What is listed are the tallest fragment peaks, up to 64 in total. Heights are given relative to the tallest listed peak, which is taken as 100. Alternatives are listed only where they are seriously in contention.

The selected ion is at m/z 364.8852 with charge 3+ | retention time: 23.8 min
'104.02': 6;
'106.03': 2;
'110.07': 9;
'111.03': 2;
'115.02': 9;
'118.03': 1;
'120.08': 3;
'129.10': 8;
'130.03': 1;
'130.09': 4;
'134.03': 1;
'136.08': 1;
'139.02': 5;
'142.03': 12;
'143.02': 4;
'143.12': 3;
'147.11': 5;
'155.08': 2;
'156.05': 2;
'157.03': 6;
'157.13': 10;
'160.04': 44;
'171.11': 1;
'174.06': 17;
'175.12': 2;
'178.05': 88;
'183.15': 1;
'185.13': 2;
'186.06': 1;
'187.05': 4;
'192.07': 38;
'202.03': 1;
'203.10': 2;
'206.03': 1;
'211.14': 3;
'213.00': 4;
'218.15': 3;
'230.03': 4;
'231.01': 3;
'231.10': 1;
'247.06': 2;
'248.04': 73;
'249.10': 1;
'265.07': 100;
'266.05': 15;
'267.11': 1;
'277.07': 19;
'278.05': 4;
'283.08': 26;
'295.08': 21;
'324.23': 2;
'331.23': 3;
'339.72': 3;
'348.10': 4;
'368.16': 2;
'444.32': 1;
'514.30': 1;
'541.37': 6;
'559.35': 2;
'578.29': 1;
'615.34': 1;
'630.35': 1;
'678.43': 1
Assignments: 110.07: imm(H), 129.10: y1-H2O, 130.09: y1-NH3, 147.11: y1, 157.13: a2, 185.13: b2, 218.15: y2, 331.23: y3, 339.72: y6++, 444.32: y4, 541.37: y5, 678.43: y6
Candidate peptides:
#1 ALTEHPLIAK (90%)
Mods: none
Elemental formula: C50H85N13O14
Cleavages seen: 7 of 9
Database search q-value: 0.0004
Observed mass: 1091.634 Da
Order not fixed by the main ion series: A1-L2, T3-E4

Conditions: Cleavage enzyme: trypsin. Recorded on Q Exactive HF.